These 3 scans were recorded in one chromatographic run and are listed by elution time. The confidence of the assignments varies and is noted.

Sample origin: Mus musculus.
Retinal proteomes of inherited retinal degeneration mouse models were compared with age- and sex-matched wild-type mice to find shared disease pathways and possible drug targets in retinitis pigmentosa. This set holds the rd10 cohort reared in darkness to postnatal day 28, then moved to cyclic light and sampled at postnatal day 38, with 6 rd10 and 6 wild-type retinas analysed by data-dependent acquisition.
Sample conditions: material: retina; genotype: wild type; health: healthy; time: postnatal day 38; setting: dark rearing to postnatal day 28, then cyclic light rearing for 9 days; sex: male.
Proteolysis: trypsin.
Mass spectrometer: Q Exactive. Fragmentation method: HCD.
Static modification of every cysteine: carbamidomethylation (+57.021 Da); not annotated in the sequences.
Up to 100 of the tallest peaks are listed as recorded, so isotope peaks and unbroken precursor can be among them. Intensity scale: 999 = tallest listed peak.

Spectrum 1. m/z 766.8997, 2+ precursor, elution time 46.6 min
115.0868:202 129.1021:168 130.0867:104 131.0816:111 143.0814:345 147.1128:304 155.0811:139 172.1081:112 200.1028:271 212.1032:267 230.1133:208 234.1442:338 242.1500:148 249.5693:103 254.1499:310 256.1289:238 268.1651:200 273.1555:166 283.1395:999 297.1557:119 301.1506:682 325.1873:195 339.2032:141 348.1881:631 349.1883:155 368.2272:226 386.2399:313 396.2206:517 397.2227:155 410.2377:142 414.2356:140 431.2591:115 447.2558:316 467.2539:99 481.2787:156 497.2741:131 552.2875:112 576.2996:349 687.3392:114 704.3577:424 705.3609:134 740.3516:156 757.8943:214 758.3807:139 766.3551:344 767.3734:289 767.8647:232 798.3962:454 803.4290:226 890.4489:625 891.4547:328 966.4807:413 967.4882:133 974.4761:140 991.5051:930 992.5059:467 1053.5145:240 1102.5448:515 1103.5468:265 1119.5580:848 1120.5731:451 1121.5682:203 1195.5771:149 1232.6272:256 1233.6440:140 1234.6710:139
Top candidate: no peptide assigned
Several fragments fit a peptide of similar m/z: PGLAAASPAPPEAQEK, 2+, precursor 767.40. Ions: y_1 147.1128, b_2 155.0811, b_3 268.1651, b_4 339.2032, b_5 410.2377, b_6 481.2787, y_7 798.3962, y_10 1053.5145

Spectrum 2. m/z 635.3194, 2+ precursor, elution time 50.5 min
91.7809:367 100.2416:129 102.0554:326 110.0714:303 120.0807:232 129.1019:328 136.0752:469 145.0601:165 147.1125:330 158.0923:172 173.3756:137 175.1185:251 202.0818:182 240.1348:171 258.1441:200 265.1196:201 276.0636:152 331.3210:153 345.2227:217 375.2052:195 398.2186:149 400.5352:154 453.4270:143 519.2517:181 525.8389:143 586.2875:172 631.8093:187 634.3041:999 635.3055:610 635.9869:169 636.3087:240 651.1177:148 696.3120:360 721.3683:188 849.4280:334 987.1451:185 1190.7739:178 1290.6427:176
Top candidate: GSIYAGDVSSSVK (confidence 85%); anything else (confidence 15%)
Backbone bonds with an ion: 5 of 12; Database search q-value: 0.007
Fragment annotation:
ion	m/z
imm Y	136.0752
y_9	849.4280
y_1	147.1125
y_1-H2O	129.1019
b_3	258.1441
y_7	721.3683
b_3-H2O	240.1348
b_2	145.0601

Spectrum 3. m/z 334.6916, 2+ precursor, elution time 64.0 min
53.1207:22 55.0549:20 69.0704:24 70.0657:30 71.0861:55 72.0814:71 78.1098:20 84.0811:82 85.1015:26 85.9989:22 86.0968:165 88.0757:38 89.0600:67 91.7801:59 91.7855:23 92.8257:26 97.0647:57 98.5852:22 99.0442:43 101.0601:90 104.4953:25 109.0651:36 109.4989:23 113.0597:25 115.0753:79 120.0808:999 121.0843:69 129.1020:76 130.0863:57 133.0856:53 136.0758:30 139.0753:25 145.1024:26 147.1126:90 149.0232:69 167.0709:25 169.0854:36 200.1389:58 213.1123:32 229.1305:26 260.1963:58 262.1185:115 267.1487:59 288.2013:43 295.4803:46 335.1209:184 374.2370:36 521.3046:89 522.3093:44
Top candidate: unassigned